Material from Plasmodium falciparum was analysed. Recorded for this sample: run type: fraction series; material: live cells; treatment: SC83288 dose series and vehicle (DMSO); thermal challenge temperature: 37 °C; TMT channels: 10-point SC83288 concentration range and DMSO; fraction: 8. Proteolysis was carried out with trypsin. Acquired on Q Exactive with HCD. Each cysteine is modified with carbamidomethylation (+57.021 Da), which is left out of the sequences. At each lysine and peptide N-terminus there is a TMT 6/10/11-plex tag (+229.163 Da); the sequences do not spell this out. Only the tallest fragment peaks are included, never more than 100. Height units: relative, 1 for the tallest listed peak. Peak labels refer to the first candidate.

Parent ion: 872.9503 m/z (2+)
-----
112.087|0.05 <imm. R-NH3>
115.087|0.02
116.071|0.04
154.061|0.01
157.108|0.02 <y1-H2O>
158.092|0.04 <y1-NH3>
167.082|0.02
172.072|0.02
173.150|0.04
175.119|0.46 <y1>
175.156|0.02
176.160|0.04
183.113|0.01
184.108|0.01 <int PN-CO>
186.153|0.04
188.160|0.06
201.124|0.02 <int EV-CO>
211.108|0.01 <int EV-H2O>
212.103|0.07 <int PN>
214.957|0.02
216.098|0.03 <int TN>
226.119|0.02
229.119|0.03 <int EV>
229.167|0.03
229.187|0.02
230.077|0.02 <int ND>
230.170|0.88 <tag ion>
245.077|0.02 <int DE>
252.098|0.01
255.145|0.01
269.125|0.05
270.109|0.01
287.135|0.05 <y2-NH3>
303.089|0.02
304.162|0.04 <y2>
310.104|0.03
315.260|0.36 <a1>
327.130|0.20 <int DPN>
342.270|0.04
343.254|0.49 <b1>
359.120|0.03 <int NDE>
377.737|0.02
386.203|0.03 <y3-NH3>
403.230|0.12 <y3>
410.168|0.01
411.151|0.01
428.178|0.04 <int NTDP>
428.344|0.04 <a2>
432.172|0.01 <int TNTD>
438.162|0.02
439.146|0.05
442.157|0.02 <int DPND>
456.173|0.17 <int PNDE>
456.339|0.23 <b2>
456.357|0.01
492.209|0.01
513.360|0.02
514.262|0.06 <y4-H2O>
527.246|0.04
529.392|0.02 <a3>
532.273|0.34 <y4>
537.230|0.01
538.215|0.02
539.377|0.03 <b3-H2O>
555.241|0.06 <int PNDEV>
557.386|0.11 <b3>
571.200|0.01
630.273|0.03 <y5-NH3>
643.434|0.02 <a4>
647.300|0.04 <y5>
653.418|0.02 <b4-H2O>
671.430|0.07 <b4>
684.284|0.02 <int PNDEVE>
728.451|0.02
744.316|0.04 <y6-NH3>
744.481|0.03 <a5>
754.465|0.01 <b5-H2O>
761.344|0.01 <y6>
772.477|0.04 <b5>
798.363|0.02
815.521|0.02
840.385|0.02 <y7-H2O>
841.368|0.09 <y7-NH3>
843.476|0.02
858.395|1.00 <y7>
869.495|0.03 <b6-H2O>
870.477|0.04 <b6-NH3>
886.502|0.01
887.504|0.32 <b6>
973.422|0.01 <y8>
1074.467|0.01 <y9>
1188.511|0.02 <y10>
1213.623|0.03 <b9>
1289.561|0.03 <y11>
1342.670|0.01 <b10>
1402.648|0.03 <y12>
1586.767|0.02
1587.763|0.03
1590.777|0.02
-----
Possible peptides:
1) ILTNTDPNDEVER (confidence 0.99)
Mods: only the fixed ones
Calculated monoisotopic mass: 1743.8842 Da
Precursor mass error: +1.1 ppm
Share of listed intensity explained: 86%
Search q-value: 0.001
Protein match: Glycophorin-binding protein 130 (GBP130, Q8I6U8)
Observed mass: 1743.886 Da